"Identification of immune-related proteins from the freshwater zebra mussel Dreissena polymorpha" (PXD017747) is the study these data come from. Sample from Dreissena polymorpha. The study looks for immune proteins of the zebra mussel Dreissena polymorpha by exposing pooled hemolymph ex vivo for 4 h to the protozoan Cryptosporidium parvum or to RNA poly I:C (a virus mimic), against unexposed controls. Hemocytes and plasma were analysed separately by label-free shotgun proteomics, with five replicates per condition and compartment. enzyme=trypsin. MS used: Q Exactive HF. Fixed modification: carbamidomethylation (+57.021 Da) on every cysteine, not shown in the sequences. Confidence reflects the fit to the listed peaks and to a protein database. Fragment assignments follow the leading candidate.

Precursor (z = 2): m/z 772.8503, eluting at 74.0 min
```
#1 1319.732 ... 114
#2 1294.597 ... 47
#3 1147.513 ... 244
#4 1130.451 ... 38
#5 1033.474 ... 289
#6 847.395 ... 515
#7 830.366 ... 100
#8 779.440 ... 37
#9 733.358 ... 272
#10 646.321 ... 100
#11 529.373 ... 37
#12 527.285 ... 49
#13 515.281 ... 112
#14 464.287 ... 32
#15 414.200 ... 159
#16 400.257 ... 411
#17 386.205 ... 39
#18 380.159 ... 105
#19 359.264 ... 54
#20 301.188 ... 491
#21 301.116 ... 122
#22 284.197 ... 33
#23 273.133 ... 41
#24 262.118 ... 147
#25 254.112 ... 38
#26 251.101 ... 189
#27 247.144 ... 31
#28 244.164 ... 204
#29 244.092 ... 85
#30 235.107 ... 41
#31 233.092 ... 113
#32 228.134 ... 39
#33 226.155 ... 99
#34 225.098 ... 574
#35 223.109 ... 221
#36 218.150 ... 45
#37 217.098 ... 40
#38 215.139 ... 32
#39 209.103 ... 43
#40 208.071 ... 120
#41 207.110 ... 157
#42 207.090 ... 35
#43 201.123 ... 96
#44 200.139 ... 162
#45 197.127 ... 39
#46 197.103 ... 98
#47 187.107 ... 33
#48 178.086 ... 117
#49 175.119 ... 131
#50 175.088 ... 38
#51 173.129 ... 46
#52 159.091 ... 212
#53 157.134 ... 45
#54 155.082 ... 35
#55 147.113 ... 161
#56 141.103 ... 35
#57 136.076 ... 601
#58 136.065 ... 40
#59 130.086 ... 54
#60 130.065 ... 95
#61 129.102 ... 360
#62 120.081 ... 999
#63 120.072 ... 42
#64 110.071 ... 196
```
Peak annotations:
| m/z | ion |
|---|---|
| 147.113 | y1 +K |
| 244.164 | y2 +P |
| 301.188 | y3 +G |
| 400.257 | y4 +V |
| 515.281 | y5 +D |
| 646.321 | y6 +M |
| 733.358 | y7 +S |
| 847.395 | y8 +N |
| 1033.474 | y9 +W |
| 1147.513 | y10 +N |
| 1294.597 | y11 +F |
| 251.101 | b2 +YS |
| 129.102 | y1-H2O |
| 130.086 | y1-NH3 |
| 226.155 | y2-H2O |
| 830.366 | y8-NH3 |
| 233.092 | b2-H2O |
| 380.159 | b3-H2O |
| 223.109 | a2 |
| 155.082 | int GP |
| 207.110 | int SF-CO |
| 217.098 | int SF-H2O |
| 235.107 | int SF |
| 262.118 | int FN |
| 120.081 | imm F |
| 136.076 | imm Y |
| 159.091 | imm W |
Interpretation: YSFNWNSMDVGPK - 90%
Chemical formula: C70H97N17O21S
Mass error: +6.1 ppm
Bonds covered: 11 of 12
Neutral mass: 1543.686 Da
Residues whose order the peaks leave open: Y1-S2